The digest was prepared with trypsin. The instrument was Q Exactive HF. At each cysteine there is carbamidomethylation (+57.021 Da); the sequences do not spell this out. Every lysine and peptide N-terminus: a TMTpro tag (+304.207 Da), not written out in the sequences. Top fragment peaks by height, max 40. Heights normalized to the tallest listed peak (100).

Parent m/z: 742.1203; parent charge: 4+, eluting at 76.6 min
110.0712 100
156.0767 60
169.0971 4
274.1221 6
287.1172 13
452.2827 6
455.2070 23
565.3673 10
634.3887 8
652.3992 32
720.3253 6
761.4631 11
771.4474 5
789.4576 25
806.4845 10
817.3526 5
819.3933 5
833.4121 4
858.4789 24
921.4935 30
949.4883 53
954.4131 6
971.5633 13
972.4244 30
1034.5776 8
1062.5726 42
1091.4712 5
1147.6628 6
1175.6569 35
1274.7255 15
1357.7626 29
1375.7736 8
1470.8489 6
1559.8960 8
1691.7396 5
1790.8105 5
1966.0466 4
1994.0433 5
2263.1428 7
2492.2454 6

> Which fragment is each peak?
156.0767 y1 +H, 287.1172 y2 +M, 455.2070 y4 +PA, 972.4244 y9, 1691.7396 y15, 1790.8105 y16 +V, 452.2827 b1 +F, 565.3673 b2 +L, 652.3992 b3 +S, 789.4576 b4 +H, 949.4883 b5 +C, 1062.5726 b6 +L, 1175.6569 b7 +L, 1274.7255 b8 +V, 1375.7736 b9 +T, 1559.8960 b11 +LA, 1994.0433 b14 +CHH, 2263.1428 b17 +PGD, 954.4131 y9-H2O, 1091.4712 y10-H2O, 634.3887 b3-H2O, 771.4474 b4-H2O, 1357.7626 b9-H2O, 1470.8489 b10-H2O, 761.4631 a4, 921.4935 a5, 1034.5776 a6, 1147.6628 a7, 1966.0466 a14, 169.0971 int. PA, 274.1221 int. CL, 110.0712 Imm-H

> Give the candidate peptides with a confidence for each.
FLSHCLLVTLACHHPGDFTPAMH
Estimated confidence: 99%
Other candidates: none

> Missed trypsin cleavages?
Missed cleavages: none.

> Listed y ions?
y1, y2, y4, y9, y15 and y16.